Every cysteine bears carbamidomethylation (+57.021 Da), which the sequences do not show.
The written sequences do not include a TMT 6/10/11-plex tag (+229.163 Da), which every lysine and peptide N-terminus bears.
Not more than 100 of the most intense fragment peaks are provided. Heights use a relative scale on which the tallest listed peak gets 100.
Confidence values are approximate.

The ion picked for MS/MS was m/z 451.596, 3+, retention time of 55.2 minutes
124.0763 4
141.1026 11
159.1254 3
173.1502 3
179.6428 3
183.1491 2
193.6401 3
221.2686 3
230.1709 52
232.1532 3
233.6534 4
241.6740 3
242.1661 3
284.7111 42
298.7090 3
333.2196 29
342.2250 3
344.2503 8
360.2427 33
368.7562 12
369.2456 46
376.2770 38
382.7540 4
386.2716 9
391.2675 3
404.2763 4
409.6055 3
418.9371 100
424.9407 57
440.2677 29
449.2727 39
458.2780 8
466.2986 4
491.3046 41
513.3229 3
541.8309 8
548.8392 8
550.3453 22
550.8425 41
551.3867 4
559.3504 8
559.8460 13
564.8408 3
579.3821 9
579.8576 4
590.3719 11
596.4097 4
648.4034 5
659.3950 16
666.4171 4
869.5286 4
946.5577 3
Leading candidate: RPLS(+79.97)VDK
Reliability: 0.99
Other contenders: none
Monoisotopic mass: 1351.7630 Da
Matched intensity: 46%
Cleavages seen: 6 of 6
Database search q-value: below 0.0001
Source protein: CREB-regulated transcription coactivator 1 (Crtc1, Q68ED7)
Residues the ladder does not order: none
Explained peaks: 193.6401 b1²⁺, 230.1709 intact tag, 233.6534 b2-NH3²⁺, 242.1661 b2²⁺, 298.7090 b3²⁺, 333.2196 b4-H3PO4²⁺, 376.2770 y1, 382.7540 b5-H3PO4²⁺, 386.2716 b1, 418.9371 precursor-H3PO4³⁺, 440.2677 b6-H3PO4²⁺, 466.2986 b2-NH3, 491.3046 y2, 579.3821 b3-NH3, 590.3719 y3, 596.4097 b3, 659.3950 y4-H3PO4, 869.5286 y6-H3PO4

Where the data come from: Sample from Mus musculus. The sample: method: TMT labelled, phosphopeptide enrichment, LC-MS/MS. Proteolysis was carried out with trypsin. Precursor fragmentation: HCD.